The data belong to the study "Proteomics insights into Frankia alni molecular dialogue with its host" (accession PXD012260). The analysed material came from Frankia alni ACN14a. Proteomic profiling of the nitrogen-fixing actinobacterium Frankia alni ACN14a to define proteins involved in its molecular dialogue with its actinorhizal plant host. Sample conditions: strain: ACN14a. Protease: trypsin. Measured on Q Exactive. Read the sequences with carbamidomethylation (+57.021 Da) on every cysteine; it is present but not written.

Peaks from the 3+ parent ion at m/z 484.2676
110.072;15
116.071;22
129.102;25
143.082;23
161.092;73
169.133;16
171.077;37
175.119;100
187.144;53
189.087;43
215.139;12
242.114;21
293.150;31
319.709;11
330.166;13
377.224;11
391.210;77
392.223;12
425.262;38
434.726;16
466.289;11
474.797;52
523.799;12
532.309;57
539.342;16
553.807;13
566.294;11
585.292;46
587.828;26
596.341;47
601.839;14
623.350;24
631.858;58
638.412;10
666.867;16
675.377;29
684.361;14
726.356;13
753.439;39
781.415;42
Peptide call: TSAQDVPRPPARR
Assignment confidence: 99%
Mods: none
Elemental formula: C60H103N23O19
Explained intensity: 53%
Bond coverage: 7 of 12
From protein: Luciferase-like domain-containing protein (FRAAL0072, Q0RUI5)
Observed mass: 1449.781 Da
Residues the ladder does not order: P7-R12
Ion assignments:
a2	161.09
b2-H2O	171.08
y1	175.12
b2	189.09
b3-H2O	242.11
y7++	425.26
y8++	474.80
y9-NH3++	523.80
y9++	532.31
y10-NH3++	587.83
y10++	596.34
y11-NH3++	623.35
y11++	631.86
y12-NH3++	666.87
y12++	675.38